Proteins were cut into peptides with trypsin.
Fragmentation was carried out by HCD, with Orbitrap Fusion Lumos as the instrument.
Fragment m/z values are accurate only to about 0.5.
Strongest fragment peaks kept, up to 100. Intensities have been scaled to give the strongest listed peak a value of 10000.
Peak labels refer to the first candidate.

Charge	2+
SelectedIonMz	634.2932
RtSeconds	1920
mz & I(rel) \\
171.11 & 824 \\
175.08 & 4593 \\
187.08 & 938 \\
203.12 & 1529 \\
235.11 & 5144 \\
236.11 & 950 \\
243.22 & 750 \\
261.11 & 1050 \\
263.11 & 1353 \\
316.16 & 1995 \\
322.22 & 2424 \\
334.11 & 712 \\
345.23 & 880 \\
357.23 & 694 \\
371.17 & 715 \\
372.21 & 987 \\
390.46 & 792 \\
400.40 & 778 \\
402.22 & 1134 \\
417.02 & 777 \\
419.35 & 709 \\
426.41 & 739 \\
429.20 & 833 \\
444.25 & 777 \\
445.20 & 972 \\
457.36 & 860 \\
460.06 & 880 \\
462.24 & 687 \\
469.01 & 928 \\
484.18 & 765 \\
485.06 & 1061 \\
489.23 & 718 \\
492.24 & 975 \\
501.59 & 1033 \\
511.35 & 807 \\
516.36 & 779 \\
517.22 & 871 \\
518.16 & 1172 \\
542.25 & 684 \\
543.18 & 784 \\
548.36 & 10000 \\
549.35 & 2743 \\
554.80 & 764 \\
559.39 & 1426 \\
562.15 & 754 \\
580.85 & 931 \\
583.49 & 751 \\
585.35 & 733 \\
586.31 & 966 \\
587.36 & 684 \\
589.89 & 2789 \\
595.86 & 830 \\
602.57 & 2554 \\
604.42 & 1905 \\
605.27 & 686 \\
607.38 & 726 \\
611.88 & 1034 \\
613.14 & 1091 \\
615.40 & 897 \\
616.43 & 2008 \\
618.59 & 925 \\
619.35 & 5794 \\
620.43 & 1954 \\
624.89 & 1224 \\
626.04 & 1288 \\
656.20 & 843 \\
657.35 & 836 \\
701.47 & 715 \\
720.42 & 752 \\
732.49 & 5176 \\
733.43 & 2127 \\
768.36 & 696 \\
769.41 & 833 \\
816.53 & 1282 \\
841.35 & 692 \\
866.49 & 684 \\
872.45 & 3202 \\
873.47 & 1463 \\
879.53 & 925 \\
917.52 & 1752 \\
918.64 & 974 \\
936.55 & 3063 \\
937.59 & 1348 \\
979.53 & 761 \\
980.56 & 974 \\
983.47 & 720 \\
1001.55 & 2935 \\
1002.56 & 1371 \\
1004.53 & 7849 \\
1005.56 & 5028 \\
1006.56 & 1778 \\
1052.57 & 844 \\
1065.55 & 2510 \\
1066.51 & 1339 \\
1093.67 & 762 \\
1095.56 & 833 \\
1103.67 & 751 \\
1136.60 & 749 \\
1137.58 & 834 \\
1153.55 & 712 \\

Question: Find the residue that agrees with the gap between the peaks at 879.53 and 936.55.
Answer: Delta = 57.02; match: glycine (G) (residue mass 57.02).

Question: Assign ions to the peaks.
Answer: 322.22 = y2 | 548.36 = y4 | 619.35 = y5 | 732.49 = y6 | 879.53 = y7 | 936.55 = y8 | 469.01 = y8++ | 1065.55 = y9 | 203.12 = b2 | 720.42 = b7 | 371.17 = b4-H2O | 518.16 = b5-H2O | 175.08 = a2 or y1 | 549.35 = y4 M+1 | 620.43 = y5 M+1 | 733.43 = y6 M+1 | 937.59 = y8 M+1 | 1066.51 = y9 M+1

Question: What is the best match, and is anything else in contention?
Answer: AMEGM[Oxidation]LAPEFR
Probability: 99%
Other candidates: none

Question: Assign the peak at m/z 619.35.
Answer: m/z 619.35 is assigned as y5, that is, the last 5 residues (APEFR), charge 1+.

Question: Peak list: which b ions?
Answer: b2 and b7.

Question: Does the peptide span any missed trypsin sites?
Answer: No site was missed.

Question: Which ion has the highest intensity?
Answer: The signal at m/z 548.36 corresponds to y4, namely the last 4 residues (PEFR), charge 1+.